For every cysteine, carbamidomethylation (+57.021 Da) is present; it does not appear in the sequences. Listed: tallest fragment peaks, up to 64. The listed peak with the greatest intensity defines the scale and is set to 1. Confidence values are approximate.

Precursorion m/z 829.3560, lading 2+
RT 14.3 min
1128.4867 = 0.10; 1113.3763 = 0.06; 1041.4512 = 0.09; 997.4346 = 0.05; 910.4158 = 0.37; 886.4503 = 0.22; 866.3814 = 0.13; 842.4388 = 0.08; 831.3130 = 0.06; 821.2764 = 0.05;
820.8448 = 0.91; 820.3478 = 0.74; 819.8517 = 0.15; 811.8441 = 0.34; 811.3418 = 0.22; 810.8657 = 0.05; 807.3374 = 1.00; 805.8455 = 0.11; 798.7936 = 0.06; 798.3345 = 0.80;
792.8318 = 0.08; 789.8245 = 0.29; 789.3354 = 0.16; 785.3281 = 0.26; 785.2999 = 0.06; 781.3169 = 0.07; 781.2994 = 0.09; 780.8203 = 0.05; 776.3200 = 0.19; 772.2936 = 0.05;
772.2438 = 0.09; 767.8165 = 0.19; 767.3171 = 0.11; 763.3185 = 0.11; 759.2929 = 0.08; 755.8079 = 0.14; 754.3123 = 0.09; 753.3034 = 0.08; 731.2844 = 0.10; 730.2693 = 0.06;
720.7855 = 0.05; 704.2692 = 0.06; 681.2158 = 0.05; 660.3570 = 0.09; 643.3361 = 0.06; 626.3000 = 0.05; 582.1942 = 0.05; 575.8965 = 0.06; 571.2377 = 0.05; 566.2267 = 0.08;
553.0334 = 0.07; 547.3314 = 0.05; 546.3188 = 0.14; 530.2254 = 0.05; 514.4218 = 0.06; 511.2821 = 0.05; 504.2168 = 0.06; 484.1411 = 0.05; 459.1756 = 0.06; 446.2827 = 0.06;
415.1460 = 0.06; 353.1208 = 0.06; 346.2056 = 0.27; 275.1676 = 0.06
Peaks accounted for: 275.1676 y2 +QK, 346.2056 y3 +A, 546.3188 y5 +TV, 660.3570 y6 +N, 910.4158 y8 +PE(+23.96), 1041.4512 y9 +M, 1128.4867 y10 +S, 459.1756 b4, 530.2254 b5 +A, 643.3361 y6-NH3, 763.3185 y14-H2O^2, 730.2693 b7-H2O, 820.3478 precursor-H2O^2, 820.8448 precursor-NH3^2
Assignment: NTDQASMPENTVAQK and an aluminium ion in place of three protons (+23.958 Da), position not fixed by the fragments (90%)
Source protein: Myosin-10 (MYH10, P35580)
Protein positions: 366-380
Species: Homo sapiens
Precursor neutral mass: 1656.697 Da

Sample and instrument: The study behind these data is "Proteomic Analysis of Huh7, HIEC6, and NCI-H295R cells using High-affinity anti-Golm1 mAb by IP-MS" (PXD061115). Material from Homo sapiens was analysed. Conditions of this sample: strain: NCI-H295R; treatment: control IgG pull-down; extract: immunoprecipitation. The protein sample was treated with trypsin for digestion. MS instrument: Bruker Daltonics timsTOF series.